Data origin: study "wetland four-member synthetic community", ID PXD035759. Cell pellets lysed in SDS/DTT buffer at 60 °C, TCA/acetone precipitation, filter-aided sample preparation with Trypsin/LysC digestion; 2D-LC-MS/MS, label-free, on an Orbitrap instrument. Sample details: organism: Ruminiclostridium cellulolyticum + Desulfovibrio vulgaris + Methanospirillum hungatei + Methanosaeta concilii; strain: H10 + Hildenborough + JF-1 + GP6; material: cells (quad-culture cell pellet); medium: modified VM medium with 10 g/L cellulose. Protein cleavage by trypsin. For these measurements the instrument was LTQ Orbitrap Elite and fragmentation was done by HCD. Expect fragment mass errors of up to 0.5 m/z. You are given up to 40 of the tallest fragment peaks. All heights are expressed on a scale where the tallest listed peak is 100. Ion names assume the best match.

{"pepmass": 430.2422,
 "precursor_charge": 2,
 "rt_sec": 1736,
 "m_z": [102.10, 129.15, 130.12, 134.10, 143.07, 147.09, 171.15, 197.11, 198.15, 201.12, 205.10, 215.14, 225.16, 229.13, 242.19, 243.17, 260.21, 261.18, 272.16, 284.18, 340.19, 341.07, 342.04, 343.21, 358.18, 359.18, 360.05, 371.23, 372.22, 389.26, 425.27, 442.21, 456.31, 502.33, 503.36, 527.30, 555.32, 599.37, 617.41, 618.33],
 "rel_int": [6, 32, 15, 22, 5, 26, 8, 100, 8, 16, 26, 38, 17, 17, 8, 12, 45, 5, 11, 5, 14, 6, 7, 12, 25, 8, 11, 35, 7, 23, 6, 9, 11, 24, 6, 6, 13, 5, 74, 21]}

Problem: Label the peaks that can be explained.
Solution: 147.09 y1+ +K, 260.21 y2+ +L, 389.26 y3+ +E, 502.33 y4+ +L, 617.41 y5+ +D, 243.17 b2+ +EI, 358.18 b3+ +D, 129.15 y1-H2O+, 242.19 y2-H2O+, 371.23 y3-H2O+, 599.37 y5-H2O+, 225.16 b2-H2O+, 340.19 b3-H2O+, 102.10 a1+, 215.14 a2+, 359.18 b3+ 13C, 503.36 y4+ 13C, 618.33 y5+ 13C

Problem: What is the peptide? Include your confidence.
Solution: EIDLELK, 99%